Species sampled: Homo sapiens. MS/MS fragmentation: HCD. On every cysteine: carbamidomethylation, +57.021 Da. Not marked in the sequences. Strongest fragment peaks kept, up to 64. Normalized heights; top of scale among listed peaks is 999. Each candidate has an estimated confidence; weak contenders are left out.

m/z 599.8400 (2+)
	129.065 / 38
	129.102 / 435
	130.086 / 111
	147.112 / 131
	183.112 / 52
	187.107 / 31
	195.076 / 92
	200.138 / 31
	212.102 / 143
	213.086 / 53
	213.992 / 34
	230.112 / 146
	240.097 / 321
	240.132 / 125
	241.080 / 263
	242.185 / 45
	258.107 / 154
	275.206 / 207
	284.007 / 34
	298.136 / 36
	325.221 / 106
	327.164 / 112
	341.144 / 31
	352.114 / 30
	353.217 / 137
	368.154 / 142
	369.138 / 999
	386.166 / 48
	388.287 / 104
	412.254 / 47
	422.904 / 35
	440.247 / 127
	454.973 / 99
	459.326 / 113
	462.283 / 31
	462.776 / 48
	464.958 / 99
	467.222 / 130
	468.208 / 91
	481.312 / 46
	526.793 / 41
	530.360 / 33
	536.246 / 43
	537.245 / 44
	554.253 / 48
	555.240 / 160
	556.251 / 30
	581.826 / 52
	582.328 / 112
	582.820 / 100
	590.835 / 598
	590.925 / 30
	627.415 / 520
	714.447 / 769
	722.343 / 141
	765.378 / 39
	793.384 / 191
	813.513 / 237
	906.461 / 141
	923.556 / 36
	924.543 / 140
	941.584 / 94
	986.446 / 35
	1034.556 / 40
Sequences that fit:
* QEQVSPAAIKK (prob. 99%)
Modifications: none; Chemical formula: C52H91N15O17; Calculated monoisotopic mass: 1197.6717 Da; Precursor mass error: -5.2 ppm; Share of listed intensity explained: 81%; Backbone bonds with an ion: 9 of 10; Taxon: Homo sapiens; Precursor neutral mass: 1197.665 Da; Order not fixed by the main ion series: Q1-E2
Peak identities:
y1-H2O	129.102
y1-NH3	130.086
y1	147.112
internal-VS	187.107
a2	230.112
b2-H2O	240.097
internal-PAA	240.132
b2-NH3	241.080
internal-IK	242.185
b2	258.107
y2	275.206
internal-SPAA	327.164
internal-PAAI	353.217
b3-H2O	368.154
b3-NH3	369.138
b3	386.166
y3	388.287
y4	459.326
y9-H2O++	462.283
y9-NH3++	462.776
b4-H2O	467.222
b4-NH3	468.208
internal-PAAIK	481.312
b10++	526.793
y5	530.360
b5-H2O	554.253
b5-NH3	555.240
parent-H2O++	590.835
y6	627.415
y7	714.447
b7-H2O	722.343
b8-H2O	793.384
y8	813.513
b9-H2O	906.461
y9-H2O	923.556
y9-NH3	924.543
b10-H2O	1034.556